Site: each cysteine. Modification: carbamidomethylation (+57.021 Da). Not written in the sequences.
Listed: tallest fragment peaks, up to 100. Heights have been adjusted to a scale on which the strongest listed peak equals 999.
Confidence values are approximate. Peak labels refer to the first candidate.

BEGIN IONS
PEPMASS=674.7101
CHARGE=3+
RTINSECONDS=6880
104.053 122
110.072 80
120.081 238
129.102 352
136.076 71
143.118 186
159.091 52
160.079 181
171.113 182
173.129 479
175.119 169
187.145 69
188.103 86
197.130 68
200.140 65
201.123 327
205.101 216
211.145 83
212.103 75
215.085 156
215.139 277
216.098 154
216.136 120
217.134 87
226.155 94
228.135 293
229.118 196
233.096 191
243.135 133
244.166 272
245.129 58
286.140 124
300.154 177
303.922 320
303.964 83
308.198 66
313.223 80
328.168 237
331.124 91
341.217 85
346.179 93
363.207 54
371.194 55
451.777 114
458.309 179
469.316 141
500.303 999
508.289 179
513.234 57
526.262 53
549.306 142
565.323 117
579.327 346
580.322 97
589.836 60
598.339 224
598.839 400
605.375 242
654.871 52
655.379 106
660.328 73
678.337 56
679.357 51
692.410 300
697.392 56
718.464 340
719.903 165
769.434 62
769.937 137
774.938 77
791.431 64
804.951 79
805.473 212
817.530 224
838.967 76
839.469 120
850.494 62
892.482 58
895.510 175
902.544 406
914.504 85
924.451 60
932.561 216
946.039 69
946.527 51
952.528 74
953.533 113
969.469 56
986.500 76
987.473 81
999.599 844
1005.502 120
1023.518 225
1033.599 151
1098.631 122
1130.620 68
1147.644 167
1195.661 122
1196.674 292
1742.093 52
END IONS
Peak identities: y1 +R 175.119 | y4 +SFV 508.289 | y5 +A 579.327 | y6 +I 692.410 | y8 +PL 902.544 | y8²⁺ 451.777 | y9 +P 999.599 | y9²⁺ 500.303 | y15²⁺ 838.967 | y16²⁺ +L 895.510 | y17²⁺ +T 946.039 | b2 +MT 233.096 | b3 +L 346.179 | b8 924.451 | b9 +V 1023.518 | y11-NH3²⁺ 605.375 | b2-H2O 215.085 | b3-H2O 328.168 | b9-H2O 1005.502 | a2 205.101 | int. PPL 308.198 | imm. M 104.053 | imm. F 120.081 | y15²⁺ M+1 839.469
Best match: MTLESFSKVPPLIASFVR
Confidence: confident
Theoretical neutral mass: 2021.1020 Da | Intensity explained: 36% | Backbone bonds with an ion: 10 of 17 | Source protein: Glutathione S-transferase omega-1 (Gsto1, O09131) | Location: 115-132 | Measured neutral mass: 2021.108 Da | Order taken from the database: E4-K8, P11-L12, S15-V17
Likely also present: GGLLGDLASSDVAVELPFTLMHPKPK (4+, m/z 673.87): b3 228.135 | y2 244.166 | b4 341.217 | y4 469.316 | b8 697.392 | y7 850.494 | y10 1195.661

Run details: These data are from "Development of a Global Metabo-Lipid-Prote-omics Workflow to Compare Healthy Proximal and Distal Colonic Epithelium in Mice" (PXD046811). Taxon: Mus musculus. Digest: trypsin. Fragmentation was carried out by HCD, with Q Exactive HF-X as the instrument.